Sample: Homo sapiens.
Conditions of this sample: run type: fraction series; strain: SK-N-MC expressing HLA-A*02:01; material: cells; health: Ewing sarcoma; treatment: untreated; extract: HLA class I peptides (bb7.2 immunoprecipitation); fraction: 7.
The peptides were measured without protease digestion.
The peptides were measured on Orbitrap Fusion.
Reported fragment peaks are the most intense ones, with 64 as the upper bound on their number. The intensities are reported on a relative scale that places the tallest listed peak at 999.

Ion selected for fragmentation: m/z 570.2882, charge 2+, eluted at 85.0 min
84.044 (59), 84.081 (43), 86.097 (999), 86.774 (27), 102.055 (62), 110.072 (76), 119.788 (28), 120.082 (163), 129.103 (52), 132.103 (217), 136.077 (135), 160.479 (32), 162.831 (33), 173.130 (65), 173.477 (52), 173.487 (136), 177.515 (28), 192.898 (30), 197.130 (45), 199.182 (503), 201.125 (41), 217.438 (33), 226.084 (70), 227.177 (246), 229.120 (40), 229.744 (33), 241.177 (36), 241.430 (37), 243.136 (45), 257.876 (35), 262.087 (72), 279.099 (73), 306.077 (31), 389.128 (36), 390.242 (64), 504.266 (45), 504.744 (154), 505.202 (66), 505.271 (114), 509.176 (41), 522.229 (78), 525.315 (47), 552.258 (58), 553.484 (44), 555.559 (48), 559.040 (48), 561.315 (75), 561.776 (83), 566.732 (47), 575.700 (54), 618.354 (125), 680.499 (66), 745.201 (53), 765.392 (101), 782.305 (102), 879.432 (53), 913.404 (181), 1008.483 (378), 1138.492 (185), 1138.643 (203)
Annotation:
132.10 y1+ +L
522.23 y4+ +M(ox)NE
913.40 y7+ +YDI
227.18 b2+ +II
390.24 b3+ +Y
505.27 b4+ +D
618.35 b5+ +I
765.39 b6+ +M(ox)
879.43 b7+ +N
1008.48 b8+ +E
243.14 y2-H2O+
505.20 y4-NH3+
199.18 a2+
561.78 p-NH3++
201.13 int DI-CO
229.12 int DI
262.09 int M(ox)N
279.10 int YD
84.04 imm E-H2O
86.10 imm L/I
102.06 imm E
136.08 imm Y
Best candidate: IIYDIM(ox)NEL, probability 99%
Modifications: oxidation on M6
Chemical formula: C51H82N10O17S
Theoretical neutral mass: 1138.5580 Da
Precursor error: +3.4 ppm
Intensity explained: 61%
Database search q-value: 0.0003
Protein: Small ribosomal subunit protein mS39 (PTCD3, Q96EY7)
Protein positions: 392-400
Species: Homo sapiens
Observed mass: 1138.562 Da